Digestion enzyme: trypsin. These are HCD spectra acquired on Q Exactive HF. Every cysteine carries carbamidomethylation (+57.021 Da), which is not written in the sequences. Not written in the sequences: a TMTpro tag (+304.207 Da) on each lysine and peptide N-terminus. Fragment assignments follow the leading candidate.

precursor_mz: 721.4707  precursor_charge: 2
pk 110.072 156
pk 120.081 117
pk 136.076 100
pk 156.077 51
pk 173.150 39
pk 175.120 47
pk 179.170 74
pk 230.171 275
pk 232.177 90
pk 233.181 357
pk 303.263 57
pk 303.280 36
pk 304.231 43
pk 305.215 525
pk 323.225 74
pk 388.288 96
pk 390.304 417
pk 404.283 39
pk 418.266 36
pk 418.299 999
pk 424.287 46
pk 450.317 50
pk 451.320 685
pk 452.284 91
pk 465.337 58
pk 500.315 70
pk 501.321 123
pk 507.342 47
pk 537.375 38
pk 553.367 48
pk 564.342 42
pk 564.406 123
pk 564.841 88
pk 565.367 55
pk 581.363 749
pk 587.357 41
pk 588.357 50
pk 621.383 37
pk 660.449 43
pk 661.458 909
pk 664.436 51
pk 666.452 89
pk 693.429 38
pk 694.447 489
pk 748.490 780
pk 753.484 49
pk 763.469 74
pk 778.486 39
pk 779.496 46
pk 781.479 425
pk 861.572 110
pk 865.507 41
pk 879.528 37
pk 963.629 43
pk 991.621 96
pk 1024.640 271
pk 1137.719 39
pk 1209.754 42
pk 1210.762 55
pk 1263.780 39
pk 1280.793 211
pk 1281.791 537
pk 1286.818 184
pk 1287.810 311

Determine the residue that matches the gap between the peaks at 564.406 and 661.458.
The difference is 97.052, which corresponds to proline (P), residue mass 97.053.

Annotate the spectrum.
451.320 is y(1), 564.406 is y(2), 661.458 is y(3), 748.490 is y(4), 861.572 is y(5), 1024.640 is y(6), 418.299 is b(1), 581.363 is b(2), 694.447 is b(3), 781.479 is b(4), 991.621 is b(6), 763.469 is b(4)-H2O, 390.304 is a(1), 553.367 is a(2), 666.452 is a(3), 753.484 is a(4), 136.076 is Y immonium, 305.215 is cleaved tag

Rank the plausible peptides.
IYISPLK
Est. probability: 98%
Close rivals: nothing close

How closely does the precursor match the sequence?
m/z (calc) = 721.4673; error = +4.7 ppm.

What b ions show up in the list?
b1, b2, b3, b4 and b6.

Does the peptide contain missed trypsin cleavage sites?
It has none.

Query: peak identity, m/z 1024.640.
The ion at m/z 1024.640 is y(6), corresponding to the last 6 residues (YISPLK), charge 1+.